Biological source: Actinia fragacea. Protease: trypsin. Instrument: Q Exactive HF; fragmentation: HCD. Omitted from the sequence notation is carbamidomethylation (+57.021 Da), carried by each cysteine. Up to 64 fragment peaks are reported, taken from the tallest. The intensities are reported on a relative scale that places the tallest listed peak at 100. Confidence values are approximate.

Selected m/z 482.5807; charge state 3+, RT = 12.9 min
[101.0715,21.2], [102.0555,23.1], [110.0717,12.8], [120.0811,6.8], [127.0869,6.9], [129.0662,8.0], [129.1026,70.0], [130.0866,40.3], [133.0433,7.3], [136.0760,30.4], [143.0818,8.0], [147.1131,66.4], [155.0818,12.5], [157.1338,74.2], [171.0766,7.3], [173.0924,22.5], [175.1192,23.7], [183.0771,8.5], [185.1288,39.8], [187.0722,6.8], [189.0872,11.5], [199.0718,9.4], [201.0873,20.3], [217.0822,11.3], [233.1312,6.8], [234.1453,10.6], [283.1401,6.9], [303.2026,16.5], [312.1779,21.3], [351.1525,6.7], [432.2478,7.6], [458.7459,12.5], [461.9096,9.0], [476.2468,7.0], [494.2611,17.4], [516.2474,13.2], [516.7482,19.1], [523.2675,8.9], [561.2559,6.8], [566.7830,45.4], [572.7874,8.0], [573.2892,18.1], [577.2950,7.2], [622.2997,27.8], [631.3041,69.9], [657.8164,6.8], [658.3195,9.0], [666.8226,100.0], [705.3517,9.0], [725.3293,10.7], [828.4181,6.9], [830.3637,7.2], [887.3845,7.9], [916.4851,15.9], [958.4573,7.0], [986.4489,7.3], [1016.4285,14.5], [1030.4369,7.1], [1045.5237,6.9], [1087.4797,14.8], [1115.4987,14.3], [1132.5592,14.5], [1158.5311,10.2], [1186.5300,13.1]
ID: LAESEAQREEGVK
Posterior probability: 99%
Modifications: none
Chemical formula: C59H100N18O24
Theoretical neutral mass: 1444.7158 Da
Mass error: +3.1 ppm
Share of listed intensity explained: 66%
Bonds covered: 8 of 12
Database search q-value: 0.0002
Order not shown by the fragments: A6-E9, G11-V12
Interpreted peaks: 101.0715 [imm. Q]; 102.0555 [imm. E]; 129.1026 [y1-H2O]; 130.0866 [y1-NH3]; 147.1131 [y1]; 157.1338 [a2]; 173.0924 [int(AE-CO)]; 183.0771 [int(AE-H2O)]; 185.1288 [b2]; 187.0722 [int(EG)]; 189.0872 [int(ES-CO)]; 199.0718 [int(ES-H2O)]; 201.0873 [int(AE)]; 217.0822 [int(ES)]; 303.2026 [y3]; 432.2478 [y4]; 458.7459 [y8 2+]; 523.2675 [y9 2+]; 566.7830 [y10 2+]; 622.2997 [y11-H2O 2+]; 631.3041 [y11 2+]; 657.8164 [y12-H2O 2+]; 658.3195 [y12-H2O 2+ iso1]; 666.8226 [y12 2+]; 828.4181 [y7-NH3]; 916.4851 [y8]; 1045.5237 [y9]; 1132.5592 [y10]